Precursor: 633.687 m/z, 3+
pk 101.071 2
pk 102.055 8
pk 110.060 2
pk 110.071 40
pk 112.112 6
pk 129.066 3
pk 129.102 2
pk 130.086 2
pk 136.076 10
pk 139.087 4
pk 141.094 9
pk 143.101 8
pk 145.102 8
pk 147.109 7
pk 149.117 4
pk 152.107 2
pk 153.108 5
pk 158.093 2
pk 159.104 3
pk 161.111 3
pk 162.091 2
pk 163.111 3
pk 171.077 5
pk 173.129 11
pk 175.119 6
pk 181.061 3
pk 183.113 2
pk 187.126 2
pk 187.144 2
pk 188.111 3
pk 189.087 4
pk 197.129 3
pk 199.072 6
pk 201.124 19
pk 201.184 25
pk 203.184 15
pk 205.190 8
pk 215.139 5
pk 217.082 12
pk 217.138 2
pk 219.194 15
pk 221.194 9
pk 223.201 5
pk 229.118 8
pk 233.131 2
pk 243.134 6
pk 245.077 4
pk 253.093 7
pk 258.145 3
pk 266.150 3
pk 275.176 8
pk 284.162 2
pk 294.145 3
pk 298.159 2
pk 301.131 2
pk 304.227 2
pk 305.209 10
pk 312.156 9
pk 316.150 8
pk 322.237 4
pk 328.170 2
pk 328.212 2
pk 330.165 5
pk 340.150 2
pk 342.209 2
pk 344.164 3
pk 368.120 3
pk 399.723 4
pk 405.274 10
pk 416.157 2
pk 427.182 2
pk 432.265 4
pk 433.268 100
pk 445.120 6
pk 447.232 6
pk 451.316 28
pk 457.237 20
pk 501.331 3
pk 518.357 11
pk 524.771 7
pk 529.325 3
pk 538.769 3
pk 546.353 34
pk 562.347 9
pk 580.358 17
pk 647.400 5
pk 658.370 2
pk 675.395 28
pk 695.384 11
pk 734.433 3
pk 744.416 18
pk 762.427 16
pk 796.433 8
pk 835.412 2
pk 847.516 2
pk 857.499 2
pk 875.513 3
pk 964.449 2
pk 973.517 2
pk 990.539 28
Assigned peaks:
- 451.32: y1 +K[+304.2054]
- 580.36: y2 +E
- 695.38: y3 +D
- 796.43: y4 +T
- 433.27: b1 +[+304.2054]-Q
- 546.35: b2 +L
- 675.40: b3 +E
- 762.43: b4 +S
- 875.51: b5 +L
- 990.54: b6 +D
- 562.35: y2-H2O
- 529.33: b2-NH3
- 658.37: b3-NH3
- 744.42: b4-H2O
- 857.50: b5-H2O
- 973.52: b6-NH3
- 405.27: a1
- 518.36: a2
- 647.40: a3
- 734.43: a4
- 847.52: a5
- 173.13: int(SL-CO)
- 183.11: int(SL-H2O)
- 187.14: int(LT-CO)
- 189.09: int(ES-CO)
- 197.13: int(LT-H2O)
- 199.07: int(ES-H2O)
- 201.12: int(SL)
- 215.14: int(LT)
- 217.08: int(ES)
- 229.12: int(LD)
- 243.13: int(LE)
- 245.08: int(DE)
- 312.16: int(LES-H2O)
- 316.15: int(SLD)
- 330.17: int(LES)
- 101.07: Imm-Q
- 102.06: Imm-E
- 305.21: tag ion
Candidate: [+304.2054]-QLESLDLTDEK[+304.2054]
Confidence in the match: firm
Modifications: an iTRAQ 8-plex tag on the N-terminus and an iTRAQ 8-plex tag on K11
Chemical formula: C68[13C]14H139N19[15N]2O29
Calculated monoisotopic mass: 1898.0458 Da
Matched intensity: 58%
Backbone bonds with an ion: 10 of 10
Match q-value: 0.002
Precursor neutral mass: 1898.039 Da
Order not shown by the fragments: none

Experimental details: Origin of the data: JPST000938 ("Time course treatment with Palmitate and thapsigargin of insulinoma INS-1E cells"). The sample was sourced from Rattus rattus. The sample: material: INS-1E insulinoma cells; strain: INS-1E. The peptides come from proteins digested with trypsin. Mass spectrometer LTQ Orbitrap Velos, fragmentation HCD.